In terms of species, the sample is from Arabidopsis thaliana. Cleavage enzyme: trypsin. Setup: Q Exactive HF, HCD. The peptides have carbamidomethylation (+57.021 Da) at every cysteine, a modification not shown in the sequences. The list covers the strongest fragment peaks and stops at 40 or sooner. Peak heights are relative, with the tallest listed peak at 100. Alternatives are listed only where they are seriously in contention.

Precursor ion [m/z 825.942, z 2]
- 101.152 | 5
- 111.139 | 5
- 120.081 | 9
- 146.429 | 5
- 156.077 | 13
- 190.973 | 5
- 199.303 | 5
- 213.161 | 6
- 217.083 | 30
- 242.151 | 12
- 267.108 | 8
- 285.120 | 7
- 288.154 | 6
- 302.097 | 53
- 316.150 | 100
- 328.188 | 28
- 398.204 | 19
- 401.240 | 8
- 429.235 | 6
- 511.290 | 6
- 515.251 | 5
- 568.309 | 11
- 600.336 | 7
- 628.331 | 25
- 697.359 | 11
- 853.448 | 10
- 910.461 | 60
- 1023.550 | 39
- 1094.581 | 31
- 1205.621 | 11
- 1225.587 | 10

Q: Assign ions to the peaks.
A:
y1 +H 156.077
y2 +E 285.120
y3 +L 398.204
y4 +I 511.290
y5 +G 568.309
y6 +E 697.359
y8 +GV 853.448
y9 +G 910.461
y10 +L 1023.550
y11 +A 1094.581
b2 +TD 217.083
b3 +V 316.150
b4 +I 429.235
b6 +QA 628.331
y2-H2O 267.108
y12-NH3 1205.621
a3 288.154
a4 401.240
a6 600.336
int(VI) 213.161
int(IQ) 242.151
int(DVI) 328.188

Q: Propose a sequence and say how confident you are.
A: TDVIQALGGVEGILEH [99%]

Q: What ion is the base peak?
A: The identity of the m/z 316.150 peak is b3: the first 3 residues (TDV), charge 1+.

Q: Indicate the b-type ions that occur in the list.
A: b2, b3, b4 and b6.